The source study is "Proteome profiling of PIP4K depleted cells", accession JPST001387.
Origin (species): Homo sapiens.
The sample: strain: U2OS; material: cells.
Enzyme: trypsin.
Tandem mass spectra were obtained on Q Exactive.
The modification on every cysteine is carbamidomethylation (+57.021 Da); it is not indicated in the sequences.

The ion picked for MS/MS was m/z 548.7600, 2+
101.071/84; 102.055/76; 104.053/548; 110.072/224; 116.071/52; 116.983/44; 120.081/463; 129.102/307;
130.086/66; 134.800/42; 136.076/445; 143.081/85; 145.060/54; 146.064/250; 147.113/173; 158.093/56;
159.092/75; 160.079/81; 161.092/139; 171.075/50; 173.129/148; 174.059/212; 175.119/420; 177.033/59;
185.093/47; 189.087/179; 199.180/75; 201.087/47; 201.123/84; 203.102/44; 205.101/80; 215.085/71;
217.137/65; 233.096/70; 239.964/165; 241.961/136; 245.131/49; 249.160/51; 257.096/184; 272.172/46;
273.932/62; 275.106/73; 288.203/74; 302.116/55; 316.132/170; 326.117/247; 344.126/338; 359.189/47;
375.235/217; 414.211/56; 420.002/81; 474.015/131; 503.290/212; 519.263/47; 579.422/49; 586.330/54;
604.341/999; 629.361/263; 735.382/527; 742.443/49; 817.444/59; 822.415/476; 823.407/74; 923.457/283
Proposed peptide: (ac)-MTSMTQSLR (confidence 99%)
Modified residues: acetylation on the N-terminus | Elemental formula: C43H77N13O16S2 | Calculated monoisotopic mass: 1095.5053 Da | Share of listed intensity explained: 58% | Cleavages seen: 8 of 8 | Protein: Acyl-coenzyme A thioesterase 13 (ACOT13, Q9NPJ3) | Position in protein: 1-9 | Organism: Homo sapiens | Residues whose order the peaks leave open: none
Annotated peaks: Imm-Q 101.071; Imm-M 104.053; a_1 146.064; y_1-17 158.093; internal-TS-28 161.092; internal-TS-18 171.075; internal-SL-28 173.129; b_1 174.059; y_1 175.119; internal-TS 189.087; internal-SL 201.123; internal-MT-28 205.101; internal-MT-18 215.085; internal-MT 233.096; b_2-18 257.096; b_2 275.106; y_2 288.203; b_3-18 344.126; y_6-18^2 359.189; y_3 375.235; y_4 503.290; y_5-18 586.330; y_5 604.341; y_6 735.382; y_7 822.415; y_8 923.457